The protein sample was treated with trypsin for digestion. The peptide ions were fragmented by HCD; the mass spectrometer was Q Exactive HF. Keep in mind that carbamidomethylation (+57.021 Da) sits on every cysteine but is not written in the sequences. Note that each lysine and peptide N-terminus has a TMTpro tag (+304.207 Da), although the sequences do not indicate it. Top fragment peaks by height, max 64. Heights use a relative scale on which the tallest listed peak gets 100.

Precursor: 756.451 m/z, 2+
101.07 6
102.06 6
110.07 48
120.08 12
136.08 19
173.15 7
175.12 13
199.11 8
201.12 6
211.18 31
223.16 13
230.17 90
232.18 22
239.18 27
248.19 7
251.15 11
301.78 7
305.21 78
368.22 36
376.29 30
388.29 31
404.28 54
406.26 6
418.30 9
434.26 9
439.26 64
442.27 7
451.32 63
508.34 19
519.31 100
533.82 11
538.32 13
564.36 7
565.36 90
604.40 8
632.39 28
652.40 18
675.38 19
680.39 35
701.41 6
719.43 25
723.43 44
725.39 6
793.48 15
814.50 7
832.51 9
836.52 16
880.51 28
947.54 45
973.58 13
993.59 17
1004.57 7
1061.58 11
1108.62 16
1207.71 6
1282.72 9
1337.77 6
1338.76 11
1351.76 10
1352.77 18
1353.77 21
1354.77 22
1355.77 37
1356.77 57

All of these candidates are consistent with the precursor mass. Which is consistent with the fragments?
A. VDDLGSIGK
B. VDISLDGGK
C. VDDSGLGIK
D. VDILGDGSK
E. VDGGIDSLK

VDISLDGGK, option B.

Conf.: 99%
Marked peaks: 451.32 y1 | 508.34 y2 | 565.36 y3 | 680.39 y4 | 793.48 y5 | 880.51 y6 | 993.59 y7 | 1108.62 y8 | 404.28 b1 | 519.31 b2 | 632.39 b3 | 719.43 b4 | 832.51 b5 | 947.54 b6 | 1004.57 b7 | 1061.58 b8 | 701.41 b4-H2O | 814.50 b5-H2O | 376.29 a1 | 604.40 a3 | 305.21 whole tag